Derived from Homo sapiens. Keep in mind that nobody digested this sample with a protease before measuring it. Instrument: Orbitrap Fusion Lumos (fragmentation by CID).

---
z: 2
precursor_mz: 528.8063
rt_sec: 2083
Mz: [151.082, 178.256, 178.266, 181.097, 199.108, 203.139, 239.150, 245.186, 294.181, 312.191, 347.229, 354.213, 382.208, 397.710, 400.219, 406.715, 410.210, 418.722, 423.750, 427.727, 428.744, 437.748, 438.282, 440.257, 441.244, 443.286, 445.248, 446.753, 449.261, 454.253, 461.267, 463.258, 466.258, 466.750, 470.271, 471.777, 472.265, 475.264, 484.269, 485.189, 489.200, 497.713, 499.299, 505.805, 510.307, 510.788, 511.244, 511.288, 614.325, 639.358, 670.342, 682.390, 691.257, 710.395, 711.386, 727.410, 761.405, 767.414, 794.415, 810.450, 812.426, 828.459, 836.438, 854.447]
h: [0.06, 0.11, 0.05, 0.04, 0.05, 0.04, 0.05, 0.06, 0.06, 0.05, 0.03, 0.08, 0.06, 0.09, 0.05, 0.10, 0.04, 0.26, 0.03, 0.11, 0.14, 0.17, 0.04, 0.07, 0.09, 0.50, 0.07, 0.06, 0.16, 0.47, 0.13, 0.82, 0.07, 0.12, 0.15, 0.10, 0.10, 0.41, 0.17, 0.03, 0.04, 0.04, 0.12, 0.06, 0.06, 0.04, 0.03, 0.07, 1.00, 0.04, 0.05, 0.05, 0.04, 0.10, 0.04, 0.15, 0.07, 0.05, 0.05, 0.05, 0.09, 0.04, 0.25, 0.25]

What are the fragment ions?
245.186 y_2 +LL, 443.286 y_4 +PT, 499.299 b_4, 614.325 b_5 +D, 812.426 b_7 +PT, 406.715 b_7++, 463.258 b_8++ +L, 470.271 y_8-H2O++, 239.150 b_2-NH3, 794.415 b_7-H2O, 397.710 b_7-H2O++, 454.253 b_8-H2O++, 181.097 int. PT-H2O, 199.108 int. PT, 294.181 int. PTL-H2O, 312.191 int. PTL

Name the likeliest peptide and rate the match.
VRKDDPTLL (0.99)

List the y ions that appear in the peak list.
y2 and y4.

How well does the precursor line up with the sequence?
The theoretical m/z is 528.8060, which gives an error of +0.5 ppm.

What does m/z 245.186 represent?
Peak at m/z 245.186, assigned y_2: the last 2 residues (LL), charge 1+.

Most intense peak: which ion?
Assignment for m/z 614.325: b_5, i.e. the first 5 residues (VRKDD), charge 1+.